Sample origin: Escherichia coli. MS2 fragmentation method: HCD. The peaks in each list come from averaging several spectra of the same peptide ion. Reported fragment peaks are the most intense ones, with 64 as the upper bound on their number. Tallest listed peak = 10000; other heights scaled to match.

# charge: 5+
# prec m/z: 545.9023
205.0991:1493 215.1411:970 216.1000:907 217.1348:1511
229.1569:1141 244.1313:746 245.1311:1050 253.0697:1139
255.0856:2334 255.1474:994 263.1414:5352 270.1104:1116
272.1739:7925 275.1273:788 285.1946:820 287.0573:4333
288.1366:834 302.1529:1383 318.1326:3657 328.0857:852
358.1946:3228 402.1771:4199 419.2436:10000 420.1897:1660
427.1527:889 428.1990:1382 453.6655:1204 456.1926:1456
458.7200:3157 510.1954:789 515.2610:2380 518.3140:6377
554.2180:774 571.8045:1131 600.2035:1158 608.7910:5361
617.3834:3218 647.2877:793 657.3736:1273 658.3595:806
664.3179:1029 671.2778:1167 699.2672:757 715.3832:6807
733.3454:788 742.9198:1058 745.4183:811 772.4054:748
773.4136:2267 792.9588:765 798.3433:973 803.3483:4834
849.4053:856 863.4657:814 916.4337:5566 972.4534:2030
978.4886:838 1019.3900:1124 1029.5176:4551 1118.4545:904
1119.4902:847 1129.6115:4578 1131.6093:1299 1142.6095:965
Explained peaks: 715.38 (y6), 358.19 (y6 2+), 1129.61 (y10), 742.92 (y14 2+), 275.13 (b2 +HH), 803.35 (b7), 402.18 (b7 2+), 916.43 (b8 +L), 458.72 (b8 2+), 1029.52 (b9 +L), 515.26 (b9 2+), 1142.61 (b10 +I), 571.80 (b10 2+), 1131.61 (b22-H2O 2+), 270.11 (int. PGD), 285.19 (int. VGK), 302.15 (int. PGF), 456.19 (int. PGDW)
Best hit: HHVENADLLIVAVGKPGFIPGDWIK (prob. 0.90)
Elemental formula: C128H197N33O33
Explained intensity: 36%
Backbone bonds with an ion: 8 of 24
Residues the ladder does not order: V3-D7, A12-K15, P16-I19, P20-K25